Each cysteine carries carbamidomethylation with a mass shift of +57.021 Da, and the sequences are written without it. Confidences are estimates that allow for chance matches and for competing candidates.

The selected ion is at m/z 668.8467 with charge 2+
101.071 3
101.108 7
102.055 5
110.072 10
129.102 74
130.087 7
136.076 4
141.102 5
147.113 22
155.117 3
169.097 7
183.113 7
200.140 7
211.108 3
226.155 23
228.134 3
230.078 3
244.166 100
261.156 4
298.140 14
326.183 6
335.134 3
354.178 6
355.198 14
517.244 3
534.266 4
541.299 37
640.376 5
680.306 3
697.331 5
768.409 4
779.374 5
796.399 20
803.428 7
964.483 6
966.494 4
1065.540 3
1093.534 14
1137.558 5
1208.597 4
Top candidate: KAGNYFVPSEPK
Conf.: 45%
Could also be: KAGNFYVPSEPK (confidence 30%)
Measured neutral mass: 1335.679 Da
Fragment annotation for the first candidate: 244.166 y2; 129.102 y1-18; 226.155 y2-18; 147.113 y1; 355.198 y3-18; 1093.534 b10; 200.140 b2; 101.108 a1; 130.087 y1-17; 803.428 y7; 183.113 b2-17; 354.178 b4-17; 964.483 b9; 102.055 immonium E; 1137.558 y10; 966.494 y8; 1208.597 y11; 534.266 b5; 136.076 immonium Y; 517.244 b5-17; 335.134 int GNY; 1065.540 a10

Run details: Protease: trypsin. The instrument used was Q Exactive HF.